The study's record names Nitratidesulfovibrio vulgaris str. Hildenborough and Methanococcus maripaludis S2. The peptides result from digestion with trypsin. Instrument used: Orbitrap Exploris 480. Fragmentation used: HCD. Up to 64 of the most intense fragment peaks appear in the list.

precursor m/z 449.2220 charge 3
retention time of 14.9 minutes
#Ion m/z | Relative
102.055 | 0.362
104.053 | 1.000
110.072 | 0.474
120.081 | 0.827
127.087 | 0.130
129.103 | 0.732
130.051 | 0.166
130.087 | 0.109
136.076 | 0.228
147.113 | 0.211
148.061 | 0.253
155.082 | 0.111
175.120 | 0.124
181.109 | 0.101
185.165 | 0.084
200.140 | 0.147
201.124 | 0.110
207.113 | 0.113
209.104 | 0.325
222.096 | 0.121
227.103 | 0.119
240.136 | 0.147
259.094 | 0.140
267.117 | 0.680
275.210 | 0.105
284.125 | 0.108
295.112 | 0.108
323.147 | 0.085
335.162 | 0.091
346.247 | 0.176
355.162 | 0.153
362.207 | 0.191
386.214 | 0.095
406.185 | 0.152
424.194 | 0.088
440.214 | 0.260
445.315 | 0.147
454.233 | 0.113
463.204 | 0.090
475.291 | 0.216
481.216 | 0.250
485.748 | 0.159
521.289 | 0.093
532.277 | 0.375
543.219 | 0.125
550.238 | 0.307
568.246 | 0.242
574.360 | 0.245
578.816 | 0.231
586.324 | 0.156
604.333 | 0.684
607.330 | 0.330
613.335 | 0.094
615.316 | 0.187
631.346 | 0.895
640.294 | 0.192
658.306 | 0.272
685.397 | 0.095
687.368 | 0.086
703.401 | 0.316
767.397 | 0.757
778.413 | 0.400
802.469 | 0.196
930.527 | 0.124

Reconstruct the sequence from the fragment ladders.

Charge 3+ and m/z 449.2220 put the neutral mass of the precursor at 1344.644 Da.

y series | from C-terminus | start H2O + H+ (19.018):
y1 148.061: +129.043 = E
y 532.277: +384.216 = a gap, not read here
y 631.346: +99.069 = V
y 778.413: +147.067 = F
Gap from the last y ion to MH+: 567.24 = a gap, not read here

b ladder from the N-terminus, baseline proton = 1.007:
b2 209.104: +208.097 = a gap (could be A + H, in either order)
b 323.147: +114.043 = perhaps N, or G + G
b 424.194: +101.047 = T
b 481.216: +57.022 = G
b 568.246: +87.030 = S

Combined: <208.097><114.043>TGSFV<384.216>E. These steps give only the mass of each gap.

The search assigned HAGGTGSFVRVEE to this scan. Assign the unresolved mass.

208.097 Da is HA, whose residues add up to 208.096.
114.043 Da is GG, whose residues add up to 114.043.
384.216 Da is RVE, whose residues add up to 384.212.
Peptide mass: 1344.642 Da (calculated).

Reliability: 99%
Peak identities: [(148.061, "y1"), (532.277, "y4"), (631.346, "y5"), (778.413, "y6"), (209.104, "b2"), (323.147, "b4"), (424.194, "b5"), (481.216, "b6"), (568.246, "b7"), (485.748, "b10^2"), (130.051, "y1-H2O"), (259.094, "y2-H2O"), (613.335, "y5-H2O"), (406.185, "b5-H2O"), (463.204, "b6-H2O"), (550.238, "b7-H2O"), (181.109, "a2"), (102.055, "immonium E"), (110.072, "immonium H"), (120.081, "immonium F")]
Probable second peptide in the scan: MGPEQVEEVAKK (3+, m/z 448.90): y1 147.113, y2 275.210, y3 346.247, y4 445.315, y5 574.360, y6 703.401, y7 802.469, y8 930.527